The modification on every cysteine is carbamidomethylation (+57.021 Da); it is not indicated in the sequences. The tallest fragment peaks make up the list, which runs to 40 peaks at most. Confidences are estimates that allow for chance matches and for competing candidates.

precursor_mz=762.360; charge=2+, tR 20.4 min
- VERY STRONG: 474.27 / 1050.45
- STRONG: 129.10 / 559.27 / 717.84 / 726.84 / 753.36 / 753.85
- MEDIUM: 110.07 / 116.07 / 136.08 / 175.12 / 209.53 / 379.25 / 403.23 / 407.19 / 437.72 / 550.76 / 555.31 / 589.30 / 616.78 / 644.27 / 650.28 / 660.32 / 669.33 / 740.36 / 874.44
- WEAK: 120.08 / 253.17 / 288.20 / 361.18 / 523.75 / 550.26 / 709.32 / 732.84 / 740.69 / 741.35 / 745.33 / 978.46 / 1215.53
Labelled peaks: [(361.18, "y3"), (474.27, "y4"), (589.30, "y5"), (874.44, "y7"), (437.72, "y7++"), (559.27, "y9++"), (616.78, "y10++"), (407.19, "b3"), (650.28, "b5"), (1050.45, "b8"), (660.32, "b10++"), (717.84, "b11++"), (550.26, "y9-H2O++"), (550.76, "y9-NH3++"), (1215.53, "y10-NH3"), (709.32, "b11-NH3++"), (753.36, "p-H2O++"), (753.85, "p-NH3++"), (136.08, "Imm-Y")]
Candidates, best first:
1) KYDQDERDLRDA (almost certain, 99%)
Modified residues: none | Share of listed intensity explained: 64% | Observed mass: 1522.705 Da

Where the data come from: Derived from Macrostomum lignano. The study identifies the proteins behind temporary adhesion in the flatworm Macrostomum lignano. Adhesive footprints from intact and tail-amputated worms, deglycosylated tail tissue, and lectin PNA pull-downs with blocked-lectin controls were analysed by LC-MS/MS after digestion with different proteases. The sample: strain: DV1; material: tail tissue; extract: deglycosylated. Protease for the digest: Lys-N. Fragment spectra were generated by HCD and measured on Q Exactive.